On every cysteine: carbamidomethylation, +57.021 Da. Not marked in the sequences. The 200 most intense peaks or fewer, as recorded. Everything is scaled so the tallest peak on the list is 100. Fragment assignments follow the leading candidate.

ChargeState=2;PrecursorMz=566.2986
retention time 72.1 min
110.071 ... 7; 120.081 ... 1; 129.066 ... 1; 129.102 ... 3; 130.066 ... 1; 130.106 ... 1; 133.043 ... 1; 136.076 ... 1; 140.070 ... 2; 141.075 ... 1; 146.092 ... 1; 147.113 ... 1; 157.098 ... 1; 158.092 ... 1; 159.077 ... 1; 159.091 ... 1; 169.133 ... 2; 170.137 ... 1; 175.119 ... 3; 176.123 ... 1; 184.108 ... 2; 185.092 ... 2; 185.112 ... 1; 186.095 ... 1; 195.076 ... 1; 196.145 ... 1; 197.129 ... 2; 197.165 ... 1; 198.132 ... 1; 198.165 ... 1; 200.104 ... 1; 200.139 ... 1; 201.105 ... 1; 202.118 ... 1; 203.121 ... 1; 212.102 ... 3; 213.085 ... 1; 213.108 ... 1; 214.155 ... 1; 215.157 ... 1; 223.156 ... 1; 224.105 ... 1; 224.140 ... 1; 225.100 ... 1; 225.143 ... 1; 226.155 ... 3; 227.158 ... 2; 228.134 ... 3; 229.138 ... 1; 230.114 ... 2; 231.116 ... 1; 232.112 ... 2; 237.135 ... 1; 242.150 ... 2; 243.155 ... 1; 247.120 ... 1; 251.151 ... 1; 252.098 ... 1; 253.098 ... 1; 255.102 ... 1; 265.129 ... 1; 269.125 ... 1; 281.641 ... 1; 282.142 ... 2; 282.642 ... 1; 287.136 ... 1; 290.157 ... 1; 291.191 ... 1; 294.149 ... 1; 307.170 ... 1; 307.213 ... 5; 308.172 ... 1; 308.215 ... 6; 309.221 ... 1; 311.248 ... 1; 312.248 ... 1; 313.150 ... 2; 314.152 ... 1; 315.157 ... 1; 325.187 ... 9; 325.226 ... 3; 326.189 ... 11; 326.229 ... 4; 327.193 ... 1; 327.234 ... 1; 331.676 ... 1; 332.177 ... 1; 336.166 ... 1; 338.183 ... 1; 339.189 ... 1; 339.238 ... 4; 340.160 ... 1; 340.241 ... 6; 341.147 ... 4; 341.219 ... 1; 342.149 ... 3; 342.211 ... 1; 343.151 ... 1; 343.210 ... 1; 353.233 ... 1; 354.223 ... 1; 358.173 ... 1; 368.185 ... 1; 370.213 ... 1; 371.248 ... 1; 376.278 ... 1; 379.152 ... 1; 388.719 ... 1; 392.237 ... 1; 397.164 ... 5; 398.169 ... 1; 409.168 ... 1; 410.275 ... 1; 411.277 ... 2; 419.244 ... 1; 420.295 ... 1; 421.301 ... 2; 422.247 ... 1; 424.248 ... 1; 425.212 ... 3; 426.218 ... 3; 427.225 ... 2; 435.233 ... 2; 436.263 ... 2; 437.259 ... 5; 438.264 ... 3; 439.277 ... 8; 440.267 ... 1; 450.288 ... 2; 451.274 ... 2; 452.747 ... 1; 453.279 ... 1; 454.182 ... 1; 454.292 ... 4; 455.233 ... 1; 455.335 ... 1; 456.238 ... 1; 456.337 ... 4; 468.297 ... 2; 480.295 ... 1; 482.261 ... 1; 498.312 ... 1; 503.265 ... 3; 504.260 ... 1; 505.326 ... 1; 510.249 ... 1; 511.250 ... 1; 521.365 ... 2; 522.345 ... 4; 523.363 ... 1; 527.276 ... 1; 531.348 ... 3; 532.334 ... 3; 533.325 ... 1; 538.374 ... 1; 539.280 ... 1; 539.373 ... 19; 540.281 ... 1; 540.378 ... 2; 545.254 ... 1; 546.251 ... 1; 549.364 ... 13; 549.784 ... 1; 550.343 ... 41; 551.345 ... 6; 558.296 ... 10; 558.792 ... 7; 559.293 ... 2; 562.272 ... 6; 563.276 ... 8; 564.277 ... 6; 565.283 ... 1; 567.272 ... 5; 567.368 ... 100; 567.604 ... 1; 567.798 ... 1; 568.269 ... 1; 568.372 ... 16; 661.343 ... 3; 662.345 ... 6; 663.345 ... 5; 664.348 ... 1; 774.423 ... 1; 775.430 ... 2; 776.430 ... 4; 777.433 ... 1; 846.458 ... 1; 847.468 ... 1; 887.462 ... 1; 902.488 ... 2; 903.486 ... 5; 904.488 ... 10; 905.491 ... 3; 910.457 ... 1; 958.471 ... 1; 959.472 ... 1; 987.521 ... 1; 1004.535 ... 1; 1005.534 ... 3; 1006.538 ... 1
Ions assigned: 110.071: Imm-H, 136.076: Imm-Y, 158.092: y1-NH3, 175.119: y1, 176.123: y1 isotope, 202.118: a2, 212.102: b2-H2O, 213.085: b2-NH3, 213.108: b2-H2O isotope, 230.114: b2, 231.116: b2 isotope, 269.125: b3-H2O, 287.136: b3, 338.183: y2, 339.189: y2 isotope, 340.160: b4-H2O, 341.147: b4-NH3, 358.173: b4, 425.212: y3, 545.254: y4-NH3, 562.272: y4, 661.343: y5, 774.423: y6, 902.488: y8
Top hit: QTGALVHSYR
Confidence in the match: probable
Modified residues: none; Formula: C49H78N16O15; Theoretical neutral mass: 1130.5833 Da; Bonds covered: 8 of 9; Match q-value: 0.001; Source protein: F-box-like/WD repeat-containing protein TBL1XR1 (Tbl1xr1, Q8BHJ5); Protein positions: 472-481; Protein's organism: Mus musculus; Measured neutral mass: 1130.583 Da

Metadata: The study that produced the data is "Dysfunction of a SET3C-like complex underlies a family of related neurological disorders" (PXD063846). In terms of species, the sample is from Mus musculus. Recorded for this sample: strain: Flp-In T-REx 293; material: cells; genotype: TBLR1 knockout; treatment: bait: wild-type TBLR1-mCherry. Enzyme: trypsin. Ions fragmented via HCD.